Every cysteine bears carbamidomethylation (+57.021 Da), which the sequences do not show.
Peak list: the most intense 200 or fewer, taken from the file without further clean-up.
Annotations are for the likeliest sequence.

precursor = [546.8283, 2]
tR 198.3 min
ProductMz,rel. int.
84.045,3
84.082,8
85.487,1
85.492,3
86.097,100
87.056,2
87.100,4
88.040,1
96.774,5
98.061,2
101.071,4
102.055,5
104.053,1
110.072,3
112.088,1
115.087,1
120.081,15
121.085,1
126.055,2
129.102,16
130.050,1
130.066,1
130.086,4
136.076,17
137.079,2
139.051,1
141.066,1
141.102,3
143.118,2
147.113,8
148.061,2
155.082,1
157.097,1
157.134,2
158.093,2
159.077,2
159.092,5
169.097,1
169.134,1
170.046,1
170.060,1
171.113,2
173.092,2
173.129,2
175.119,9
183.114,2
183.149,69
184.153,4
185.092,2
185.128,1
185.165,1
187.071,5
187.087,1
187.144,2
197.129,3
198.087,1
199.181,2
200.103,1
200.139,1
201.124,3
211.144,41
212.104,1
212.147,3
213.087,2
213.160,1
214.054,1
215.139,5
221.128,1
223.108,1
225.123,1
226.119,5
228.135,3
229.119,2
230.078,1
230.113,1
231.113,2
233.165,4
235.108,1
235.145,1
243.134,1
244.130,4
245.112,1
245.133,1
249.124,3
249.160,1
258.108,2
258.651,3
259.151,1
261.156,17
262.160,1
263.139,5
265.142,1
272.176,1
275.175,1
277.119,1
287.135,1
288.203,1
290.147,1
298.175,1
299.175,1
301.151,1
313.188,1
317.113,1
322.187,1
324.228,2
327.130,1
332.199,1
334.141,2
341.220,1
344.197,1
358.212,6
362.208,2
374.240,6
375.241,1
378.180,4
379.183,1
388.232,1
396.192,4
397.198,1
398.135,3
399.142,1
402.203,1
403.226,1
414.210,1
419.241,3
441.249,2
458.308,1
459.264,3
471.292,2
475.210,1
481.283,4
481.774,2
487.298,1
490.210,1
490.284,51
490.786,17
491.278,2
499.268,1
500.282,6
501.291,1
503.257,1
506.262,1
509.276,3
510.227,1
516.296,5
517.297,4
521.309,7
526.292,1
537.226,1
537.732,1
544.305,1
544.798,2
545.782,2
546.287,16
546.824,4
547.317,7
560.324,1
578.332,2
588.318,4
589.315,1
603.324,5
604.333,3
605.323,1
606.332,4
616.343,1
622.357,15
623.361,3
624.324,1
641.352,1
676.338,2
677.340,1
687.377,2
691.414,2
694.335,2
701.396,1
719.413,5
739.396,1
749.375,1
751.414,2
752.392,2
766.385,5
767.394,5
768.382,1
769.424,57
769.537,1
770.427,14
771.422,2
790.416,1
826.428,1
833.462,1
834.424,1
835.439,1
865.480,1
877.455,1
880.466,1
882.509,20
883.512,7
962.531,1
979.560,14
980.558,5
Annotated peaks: 147.113 (y1), 261.156 (y2), 374.240 (y3), 521.309 (y4), 622.357 (y5), 769.424 (y6), 882.509 (y7), 979.560 (y8), 490.284 (y8(2+)), 211.144 (b2), 324.228 (b3), 471.292 (b4), 719.413 (b6), 129.102 (y1-H2O), 130.086 (y1-NH3), 244.130 (y2-NH3), 751.414 (y6-H2O), 752.392 (y6-NH3), 865.480 (y7-NH3), 962.531 (y8-NH3), 481.283 (y8-H2O(2+)), 481.774 (y8-NH3(2+)), 701.396 (b6-H2O), 183.149 (a2), 691.414 (a6), 546.824 (precursor(2+)), 200.139 (int(IN-CO)), 221.128 (int(FT-CO)), 228.135 (int(IN)), 231.113 (int(FT-H2O)), 249.124 (int(FT)), 344.197 (int(IFT-H2O)), 358.212 (int(PIF)), 362.208 (int(IFT)), 378.180 (int(FTF-H2O)), 396.192 (int(FTF)), 509.276 (int(IFTF)), 606.332 (int(PIFTF)), 84.082 (immonium K-NH3), 86.097 (immonium L/I), 87.056 (immonium N), 120.081 (immonium F), 87.100 (immonium L/I iso1), 121.085 (immonium F iso1), 184.153 (a2 iso1), 212.147 (b2 iso1), 245.133 (y2-NH3 iso1), 262.160 (y2 iso1), 375.241 (y3 iso1), 379.183 (int(FTF-H2O) iso1), 397.198 (int(FTF) iso1), 490.786 (y8(2+) iso1), 623.361 (y5 iso1), 770.427 (y6 iso1), 883.512 (y7 iso1), 980.558 (y8 iso1)
Best match: IPIFTFINK (prob. 50%); LPIFTFINK (prob. 50%)
Precursor neutral mass: 1091.642 Da

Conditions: Digestion was done with trypsin. Run on Q Exactive, fragmented with HCD.